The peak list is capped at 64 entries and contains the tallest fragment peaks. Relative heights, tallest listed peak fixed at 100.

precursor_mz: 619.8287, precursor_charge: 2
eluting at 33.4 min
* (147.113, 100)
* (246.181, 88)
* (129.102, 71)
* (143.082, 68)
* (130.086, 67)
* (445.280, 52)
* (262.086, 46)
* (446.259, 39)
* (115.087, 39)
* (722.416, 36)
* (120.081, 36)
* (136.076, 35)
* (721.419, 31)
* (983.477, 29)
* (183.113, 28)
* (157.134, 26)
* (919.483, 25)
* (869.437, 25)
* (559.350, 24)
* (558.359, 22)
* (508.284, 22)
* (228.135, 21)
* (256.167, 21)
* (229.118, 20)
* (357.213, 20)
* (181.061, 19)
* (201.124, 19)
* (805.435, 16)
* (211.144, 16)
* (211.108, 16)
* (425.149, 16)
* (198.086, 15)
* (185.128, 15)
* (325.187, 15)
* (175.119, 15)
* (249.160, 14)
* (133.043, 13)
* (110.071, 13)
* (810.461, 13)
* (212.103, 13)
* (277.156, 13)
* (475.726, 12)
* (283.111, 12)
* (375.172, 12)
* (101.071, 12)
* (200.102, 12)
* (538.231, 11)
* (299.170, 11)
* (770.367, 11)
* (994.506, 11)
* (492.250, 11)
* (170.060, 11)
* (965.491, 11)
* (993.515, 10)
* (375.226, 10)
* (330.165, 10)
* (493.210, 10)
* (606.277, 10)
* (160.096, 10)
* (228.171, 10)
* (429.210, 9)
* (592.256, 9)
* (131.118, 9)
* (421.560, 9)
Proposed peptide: AALNM(ox)YIAQ(deam)VK (98%)
Modifications: oxidation on M5 and deamidation on Q9
Cleavages seen: 9 of 10
Measured neutral mass: 1237.643 Da
Peak annotations:
147.113,y1 +K
246.181,y2 +V
375.226,y3 +Q(deam)
446.259,y4 +A
559.350,y5 +I
722.416,y6 +Y
869.437,y7 +M(ox)
983.477,y8 +N
492.250,y8(2+)
143.082,b2 +AA
256.167,b3 +L
129.102,y1-H2O
130.086,y1-NH3
357.213,y3-H2O
115.087,a2
228.171,a3
157.134,AL-CO internal
185.128,AL internal
201.124,Q(deam)V-CO internal
228.135,LN internal
229.118,Q(deam)V internal
249.160,YI-CO internal
262.086,NM(ox) internal
277.156,YI internal
299.170,ALN internal
375.172,LNM(ox) internal
425.149,NM(ox)Y internal
538.231,LNM(ox)Y internal
136.076,imm. Y

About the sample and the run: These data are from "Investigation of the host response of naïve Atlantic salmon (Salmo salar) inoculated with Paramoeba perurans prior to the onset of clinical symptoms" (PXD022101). The sample was prepared from Salmo salar. Conditions of this sample: material: blood serum. Proteolysis was carried out with trypsin. Fragmentation: HCD; instrument: Q Exactive.